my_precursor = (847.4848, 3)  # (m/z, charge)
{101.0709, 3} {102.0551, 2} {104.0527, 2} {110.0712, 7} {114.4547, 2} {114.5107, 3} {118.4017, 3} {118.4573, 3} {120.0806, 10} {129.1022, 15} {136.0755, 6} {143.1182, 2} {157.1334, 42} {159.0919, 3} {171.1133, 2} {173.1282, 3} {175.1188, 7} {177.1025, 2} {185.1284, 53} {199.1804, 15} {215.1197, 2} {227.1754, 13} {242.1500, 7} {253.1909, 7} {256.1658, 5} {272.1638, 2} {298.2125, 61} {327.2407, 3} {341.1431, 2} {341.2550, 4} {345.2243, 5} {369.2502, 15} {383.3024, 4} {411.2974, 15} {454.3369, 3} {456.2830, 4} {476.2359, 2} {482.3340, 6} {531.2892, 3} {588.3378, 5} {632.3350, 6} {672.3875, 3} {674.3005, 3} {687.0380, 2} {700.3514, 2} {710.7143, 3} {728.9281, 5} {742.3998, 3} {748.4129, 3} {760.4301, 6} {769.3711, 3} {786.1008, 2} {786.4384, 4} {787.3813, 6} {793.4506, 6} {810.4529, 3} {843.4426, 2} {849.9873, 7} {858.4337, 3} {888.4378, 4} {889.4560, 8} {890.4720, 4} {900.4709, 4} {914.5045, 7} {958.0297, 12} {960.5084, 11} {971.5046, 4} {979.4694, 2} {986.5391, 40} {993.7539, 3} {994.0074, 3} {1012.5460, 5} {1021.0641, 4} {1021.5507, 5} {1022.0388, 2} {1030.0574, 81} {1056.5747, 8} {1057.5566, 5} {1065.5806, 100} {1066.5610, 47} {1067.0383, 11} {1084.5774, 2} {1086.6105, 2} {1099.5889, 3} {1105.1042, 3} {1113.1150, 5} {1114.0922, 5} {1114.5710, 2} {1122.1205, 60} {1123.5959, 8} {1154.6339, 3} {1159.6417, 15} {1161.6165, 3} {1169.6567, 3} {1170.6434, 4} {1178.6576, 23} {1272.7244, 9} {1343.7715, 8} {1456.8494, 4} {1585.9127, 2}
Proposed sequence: AIILASGSELELALKAAEKTGEGIR, 99%
Modifications: none
Elemental formula: C111H194N30O37
Precursor error: +4.1 ppm
Explained intensity: 69%
Bonds covered: 19 of 24
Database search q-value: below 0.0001
Protein match: Transketolase (Amuc_0530, B2UNZ8)
Taxon: Akkermansia muciniphila
Measured neutral mass: 2539.433 Da
Matched peaks: 175.1188 -> y(1) | 345.2243 -> y(3) | 531.2892 -> y(5) | 632.3350 -> y(6) | 760.4301 -> y(7) | 960.5084 -> y(9) | 1159.6417 -> y(11) | 1272.7244 -> y(12) | 1343.7715 -> y(13) | 672.3875 -> y(13)^2 | 1456.8494 -> y(14) | 728.9281 -> y(14)^2 | 793.4506 -> y(15)^2 | 849.9873 -> y(16)^2 | 914.5045 -> y(17)^2 | 958.0297 -> y(18)^2 | 986.5391 -> y(19)^2 | 1030.0574 -> y(20)^2 | 1065.5806 -> y(21)^2 | 1122.1205 -> y(22)^2 | 748.4129 -> y(22)^3 | 1178.6576 -> y(23)^2 | 185.1284 -> b(2) | 298.2125 -> b(3) | 411.2974 -> b(4) | 482.3340 -> b(5) | 1084.5774 -> b(11) | 1021.5507 -> y(20)-NH3^2 | 1056.5747 -> y(21)-H2O^2 | 1113.1150 -> y(22)-H2O^2 | 1169.6567 -> y(23)-H2O^2 | 157.1334 -> a(2) | 383.3024 -> a(4) | 454.3369 -> a(5) | 143.1182 -> internal-GI-CO | 171.1133 -> internal-GI | 199.1804 -> internal-II-CO | 227.1754 -> internal-II | 102.0551 -> immonium E

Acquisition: Taxonomy: Akkermansia muciniphila ATCC BAA-835. Conditions of this sample: strain: MucT (ATCC BAA-835); material: cells; medium: basal medium; treatment: vehicle control; time: 21 h. Enzymatic digestion was performed using trypsin. The peptide ions were fragmented by HCD; the mass spectrometer was Orbitrap Exploris 480.